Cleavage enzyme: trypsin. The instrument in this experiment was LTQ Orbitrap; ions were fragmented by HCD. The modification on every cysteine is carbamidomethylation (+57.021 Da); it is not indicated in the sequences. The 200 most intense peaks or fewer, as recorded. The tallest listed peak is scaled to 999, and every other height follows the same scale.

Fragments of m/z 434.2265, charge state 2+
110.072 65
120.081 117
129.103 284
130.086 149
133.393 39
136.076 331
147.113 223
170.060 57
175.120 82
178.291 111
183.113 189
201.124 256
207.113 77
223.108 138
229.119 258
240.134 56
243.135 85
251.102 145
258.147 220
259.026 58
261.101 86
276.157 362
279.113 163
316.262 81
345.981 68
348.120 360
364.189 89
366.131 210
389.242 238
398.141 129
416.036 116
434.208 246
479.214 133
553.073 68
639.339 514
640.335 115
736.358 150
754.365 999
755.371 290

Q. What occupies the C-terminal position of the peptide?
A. That is lysine (K).

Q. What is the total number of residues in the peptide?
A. Its length is 7 residues.

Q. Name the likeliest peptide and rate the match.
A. IDSYLEK, 0.99

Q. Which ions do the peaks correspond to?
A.
129.103 y(1)-18
130.086 y(1)-17
136.076 imm(Y)
147.113 y(1)
201.124 a(2)
223.108 internal SY-28
229.119 b(2)
243.135 internal LE
251.102 internal SY
258.147 y(2)-18
276.157 y(2)
348.120 internal DSY-18
364.189 internal SYL
366.131 internal DSY
389.242 y(3)
479.214 b(4)
639.339 y(5)
736.358 y(6)-18
754.365 y(6)
755.371 y(6) M+1

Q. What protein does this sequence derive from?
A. Tetratricopeptide repeat protein 27 (TTC27, Q6P3X3), residues 66 to 72.

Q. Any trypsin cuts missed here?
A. There are none.

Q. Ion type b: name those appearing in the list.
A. b2 and b4.

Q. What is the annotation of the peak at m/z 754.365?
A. The peak at m/z 754.365 is y(6): the last 6 residues (DSYLEK), charge 1+.